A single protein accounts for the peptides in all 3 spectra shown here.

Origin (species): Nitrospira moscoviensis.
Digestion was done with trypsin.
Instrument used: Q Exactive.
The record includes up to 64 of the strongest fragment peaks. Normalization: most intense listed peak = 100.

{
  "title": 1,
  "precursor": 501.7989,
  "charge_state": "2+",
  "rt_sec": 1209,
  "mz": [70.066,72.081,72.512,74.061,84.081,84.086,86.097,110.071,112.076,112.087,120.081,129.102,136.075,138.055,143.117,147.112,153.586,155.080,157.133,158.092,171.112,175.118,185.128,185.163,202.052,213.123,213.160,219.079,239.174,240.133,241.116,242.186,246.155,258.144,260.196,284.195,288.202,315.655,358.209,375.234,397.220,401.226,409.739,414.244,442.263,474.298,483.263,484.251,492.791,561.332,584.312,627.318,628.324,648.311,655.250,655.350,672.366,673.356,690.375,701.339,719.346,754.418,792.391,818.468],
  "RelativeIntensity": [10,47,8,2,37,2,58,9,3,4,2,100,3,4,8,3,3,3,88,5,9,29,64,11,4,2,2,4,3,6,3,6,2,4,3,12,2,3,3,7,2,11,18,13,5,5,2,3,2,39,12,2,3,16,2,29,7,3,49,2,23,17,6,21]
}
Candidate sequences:
1) ALKESVSLR: 99%
Identified fragments: [(175.12, "y1 +R"), (288.20, "y2 +L"), (375.23, "y3 +S"), (474.30, "y4 +V"), (561.33, "y5 +S"), (690.38, "y6 +E"), (818.47, "y7 +K"), (409.74, "y7(2+)"), (185.13, "b2 +AL"), (442.26, "b4 +KE"), (158.09, "y1-NH3"), (672.37, "y6-H2O"), (401.23, "y7-NH3(2+)"), (213.12, "b4-NH3(2+)"), (157.13, "a2"), (492.79, "p-H2O(2+)"), (240.13, "int KE-H2O"), (242.19, "int LK"), (258.14, "int KE"), (72.08, "immonium V"), (84.08, "immonium K-NH3"), (86.10, "immonium L/I"), (112.09, "immonium R-NH3")]
Likely co-fragmented peptide: ALVAM[+15.9949]SPAAR (2+, m/z 501.77): y2 246.16, b3 284.20, y4 414.24, y6 648.31, y7 719.35

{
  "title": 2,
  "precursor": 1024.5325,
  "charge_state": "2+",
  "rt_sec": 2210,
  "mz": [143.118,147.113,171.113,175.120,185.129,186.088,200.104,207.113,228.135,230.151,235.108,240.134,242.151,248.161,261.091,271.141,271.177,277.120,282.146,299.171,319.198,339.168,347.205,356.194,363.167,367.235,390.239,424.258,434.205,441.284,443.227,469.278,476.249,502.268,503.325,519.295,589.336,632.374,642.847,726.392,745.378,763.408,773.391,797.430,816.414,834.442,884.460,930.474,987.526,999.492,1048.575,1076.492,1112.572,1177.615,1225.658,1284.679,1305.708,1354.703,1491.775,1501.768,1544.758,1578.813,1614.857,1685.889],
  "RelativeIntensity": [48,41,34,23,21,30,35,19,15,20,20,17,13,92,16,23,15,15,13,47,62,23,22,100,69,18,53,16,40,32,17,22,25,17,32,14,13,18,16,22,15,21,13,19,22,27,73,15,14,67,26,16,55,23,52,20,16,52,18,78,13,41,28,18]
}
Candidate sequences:
1) YAQALFELLDSAHIEATR: 99%
Identified fragments: [(175.12, "y1 +R"), (347.21, "y3 +AT"), (476.25, "y4 +E"), (589.34, "y5 +I"), (726.39, "y6 +H"), (797.43, "y7 +A"), (884.46, "y8 +S"), (999.49, "y9 +D"), (1112.57, "y10 +L"), (1225.66, "y11 +L"), (1354.70, "y12 +E"), (1501.77, "y13 +F"), (1614.86, "y14 +L"), (1685.89, "y15 +A"), (235.11, "b2 +YA"), (363.17, "b3 +Q"), (434.21, "b4 +A"), (834.44, "y15-H2O(2+)"), (207.11, "a2"), (271.14, "int AQA")]

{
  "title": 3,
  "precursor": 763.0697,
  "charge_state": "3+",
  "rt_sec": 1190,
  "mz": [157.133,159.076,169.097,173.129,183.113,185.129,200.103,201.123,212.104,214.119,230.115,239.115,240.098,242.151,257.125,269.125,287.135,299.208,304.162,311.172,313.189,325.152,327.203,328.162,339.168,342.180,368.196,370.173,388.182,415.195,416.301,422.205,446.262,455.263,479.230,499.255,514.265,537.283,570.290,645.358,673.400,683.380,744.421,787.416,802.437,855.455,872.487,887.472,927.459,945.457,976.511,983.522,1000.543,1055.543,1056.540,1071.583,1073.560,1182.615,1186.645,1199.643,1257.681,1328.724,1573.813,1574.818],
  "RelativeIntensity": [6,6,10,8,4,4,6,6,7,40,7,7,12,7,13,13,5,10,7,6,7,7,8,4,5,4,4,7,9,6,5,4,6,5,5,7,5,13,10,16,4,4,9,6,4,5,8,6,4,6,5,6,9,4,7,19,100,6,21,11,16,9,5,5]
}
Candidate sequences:
1) GTQQVTVSSAAALPSSEQERIK: 99%
Identified fragments: [(416.30, "y3 +RIK"), (673.40, "y5 +QE"), (802.44, "y6 +E"), (976.51, "y8 +SS"), (1073.56, "y9 +P"), (537.28, "y9(2+)"), (1186.65, "y10 +L"), (1257.68, "y11 +A"), (1328.72, "y12 +A"), (1573.81, "y15 +SSA"), (787.42, "y15(2+)"), (887.47, "y17(2+) +TV"), (159.08, "b2 +GT"), (287.14, "b3 +Q"), (415.20, "b4 +Q"), (514.27, "b5 +V"), (1055.54, "y9-H2O"), (1056.54, "y9-NH3"), (269.13, "b3-H2O"), (157.13, "int AL-CO"), (173.13, "int VT-CO"), (183.11, "int VT-H2O"), (185.13, "int AL"), (201.12, "int VT"), (212.10, "int TQ-H2O"), (214.12, "int AAA"), (230.12, "int TQ"), (257.13, "int QQ"), (327.20, "int AAAL"), (1574.82, "y15+i")]

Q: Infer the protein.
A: ATP synthase subunit delta (atpH, A0A0K2G789).

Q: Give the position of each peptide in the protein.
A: YAQALFELLDSAHIEATR (29-46), ALKESVSLR (55-63), GTQQVTVSSAAALPSSEQERIK (125-146).

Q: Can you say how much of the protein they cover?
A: The protein has 198 residues and they cover 49 of them (25%).